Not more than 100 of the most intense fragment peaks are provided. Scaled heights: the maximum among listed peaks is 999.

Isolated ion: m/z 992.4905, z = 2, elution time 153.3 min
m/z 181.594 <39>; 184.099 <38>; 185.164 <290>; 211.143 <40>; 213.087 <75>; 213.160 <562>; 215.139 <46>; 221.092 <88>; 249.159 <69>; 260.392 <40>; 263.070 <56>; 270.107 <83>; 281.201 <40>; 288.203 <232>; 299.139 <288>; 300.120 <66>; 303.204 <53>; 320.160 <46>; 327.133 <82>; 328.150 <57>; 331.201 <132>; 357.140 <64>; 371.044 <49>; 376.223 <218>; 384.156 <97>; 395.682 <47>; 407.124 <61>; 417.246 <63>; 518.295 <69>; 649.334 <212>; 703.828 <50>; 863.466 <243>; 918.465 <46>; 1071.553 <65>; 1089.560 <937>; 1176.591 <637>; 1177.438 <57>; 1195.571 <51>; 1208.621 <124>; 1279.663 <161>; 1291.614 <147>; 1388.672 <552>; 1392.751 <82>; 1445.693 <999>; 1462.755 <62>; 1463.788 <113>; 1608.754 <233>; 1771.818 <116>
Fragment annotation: 288.203 is y2 +LR, 417.246 is y3 +E, 518.295 is y4 +T, 649.334 is y5 +M, 863.466 is y7 +TL, 1089.560 is y9 +PE, 1176.591 is y10 +S, 1291.614 is y11 +D, 1388.672 is y12 +P, 1445.693 is y13 +G, 1608.754 is y14 +Y, 1771.818 is y15 +Y, 213.160 is b2 +VL, 376.223 is b3 +Y, 1071.553 is y9-H2O, 185.164 is a2, 213.087 is int PD, 215.139 is int TL, 221.092 is int YG, 270.107 is int GPD, 299.139 is int YY-CO, 300.120 is int PDS, 327.133 is int YY, 328.150 is int PET, 357.140 is int GPDS, 384.156 is int YYG
Match: VLYYGPDSPETLMTELR
Certainty: 99%
Runners-up: nothing close
Modifications: none; Formula: C89H138N20O29S; Precursor mass error: +0.3 ppm; Share of listed intensity explained: 82%; Backbone bonds with an ion: 12 of 16; From protein: Peptidase, M16 family (CT1548, Q8KC77); Residues: 706-722; Observed mass: 1982.966 Da; Order not fixed by the main ion series: V1-L2, P9-E10, T11-L12, L16-R17

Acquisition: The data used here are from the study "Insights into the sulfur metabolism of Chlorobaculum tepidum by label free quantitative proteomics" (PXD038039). The sample is from Chlorobaculum tepidum TLS. The peptides result from digestion with trypsin. Method used for fragmentation: HCD.